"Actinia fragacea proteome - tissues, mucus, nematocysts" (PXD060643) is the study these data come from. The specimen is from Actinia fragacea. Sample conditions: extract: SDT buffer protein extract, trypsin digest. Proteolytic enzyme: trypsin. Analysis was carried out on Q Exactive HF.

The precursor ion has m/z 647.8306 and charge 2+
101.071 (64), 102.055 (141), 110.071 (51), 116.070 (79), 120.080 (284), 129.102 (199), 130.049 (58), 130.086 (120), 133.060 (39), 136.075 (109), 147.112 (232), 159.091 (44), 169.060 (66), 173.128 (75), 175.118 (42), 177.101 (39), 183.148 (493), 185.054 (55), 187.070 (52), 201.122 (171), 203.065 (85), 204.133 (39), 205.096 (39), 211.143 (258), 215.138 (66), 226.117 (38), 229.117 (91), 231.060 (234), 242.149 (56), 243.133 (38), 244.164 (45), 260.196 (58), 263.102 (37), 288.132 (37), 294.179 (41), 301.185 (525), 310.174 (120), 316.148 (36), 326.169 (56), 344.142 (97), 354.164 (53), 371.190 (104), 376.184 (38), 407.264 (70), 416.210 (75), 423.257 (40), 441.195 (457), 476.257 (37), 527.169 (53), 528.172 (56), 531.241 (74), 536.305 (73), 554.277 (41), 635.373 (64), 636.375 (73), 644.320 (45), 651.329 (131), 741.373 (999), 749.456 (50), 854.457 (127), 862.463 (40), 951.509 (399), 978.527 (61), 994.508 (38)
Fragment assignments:
y1 +K: 147.112
y2 +G: 204.133
y3 +P: 301.185
y4 +D: 416.210
y5 +D: 531.241
y6 +L: 644.320
y7 +P: 741.373
y7^2: 371.190
y8 +L: 854.457
y9 +P: 951.509
y9^2: 476.257
b2 +DD: 231.060
b3 +L: 344.142
b4 +P: 441.195
b5 +L: 554.277
b6 +P: 651.329
y1-H2O: 129.102
y1-NH3: 130.086
a2: 203.065
a3: 316.148
LP-CO internal: 183.148
DL-CO internal: 201.122
LP internal: 211.143
DL internal: 229.117
DLP internal: 326.169
PLPLD internal: 536.305
Candidate: DDLPLPLDDPGK 0.99
Mods: none; Formula: C57H91N13O21; Calculated mass: 1293.6452 Da; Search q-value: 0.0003; Protein match: LOW QUALITY PROTEIN: MAM and LDL-receptor class A domain-containing protein 2-like (LOC116291549, A0A6P8HPJ0); Order taken from the database: none